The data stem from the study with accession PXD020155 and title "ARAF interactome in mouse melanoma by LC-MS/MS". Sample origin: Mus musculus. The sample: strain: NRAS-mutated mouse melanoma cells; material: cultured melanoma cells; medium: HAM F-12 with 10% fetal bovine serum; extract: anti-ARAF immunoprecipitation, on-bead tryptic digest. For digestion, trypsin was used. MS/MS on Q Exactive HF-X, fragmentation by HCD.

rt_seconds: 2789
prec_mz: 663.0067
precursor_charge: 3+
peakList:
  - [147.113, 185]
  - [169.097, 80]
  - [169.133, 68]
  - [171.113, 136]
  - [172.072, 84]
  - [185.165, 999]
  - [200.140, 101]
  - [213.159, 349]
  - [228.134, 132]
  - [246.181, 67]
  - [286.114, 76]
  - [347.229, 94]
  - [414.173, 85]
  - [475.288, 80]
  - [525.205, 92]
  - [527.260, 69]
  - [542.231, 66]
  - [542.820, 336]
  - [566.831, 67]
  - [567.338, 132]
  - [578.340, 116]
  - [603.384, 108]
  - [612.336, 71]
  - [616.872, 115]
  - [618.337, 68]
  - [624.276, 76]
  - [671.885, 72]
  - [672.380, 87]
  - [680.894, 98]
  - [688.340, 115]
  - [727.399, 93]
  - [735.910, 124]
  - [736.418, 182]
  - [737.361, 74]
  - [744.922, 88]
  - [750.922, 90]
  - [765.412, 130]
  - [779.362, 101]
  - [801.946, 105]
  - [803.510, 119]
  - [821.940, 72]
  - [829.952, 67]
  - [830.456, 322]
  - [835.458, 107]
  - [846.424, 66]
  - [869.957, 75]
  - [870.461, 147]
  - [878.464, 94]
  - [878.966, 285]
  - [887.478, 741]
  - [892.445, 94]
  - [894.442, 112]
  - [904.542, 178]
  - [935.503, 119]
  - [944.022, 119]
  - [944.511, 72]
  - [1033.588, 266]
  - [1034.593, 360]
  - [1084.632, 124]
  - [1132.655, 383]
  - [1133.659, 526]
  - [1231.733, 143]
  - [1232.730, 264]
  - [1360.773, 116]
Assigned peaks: 147.113 y1; 200.140 b2; 612.336 b6; 688.340 y12++; 779.362 y7; 892.445 y8; 894.442 y16++
Peptide candidates:
#1 KAPVTDPEEKLGMDDLTK - 0.90
Mods: none
Chemical formula: C85H143N21O31S
Monoisotopic mass: 1985.9980 Da
Precursor mass error: +0.2 ppm
Bond coverage: 5 of 17
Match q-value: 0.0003
Protein match: Sister chromatid cohesion protein PDS5 homolog B (Pds5b, Q4VA53)
Protein positions: 1217-1234
Neutral mass: 1985.998 Da
Residues the ladder does not order: K1-A2, P3-D6, P7-K10, G12-T17
Apparently also in the isolation window: VLNGNQQVVETSLKQTVK, charge 3, m/z 662.37; its peaks: 213.159 b2; 246.181 y2; 347.229 y3; 475.288 y4; 603.384 y5; 904.542 y8; 1033.588 y9; 1132.655 y10; 1231.733 y11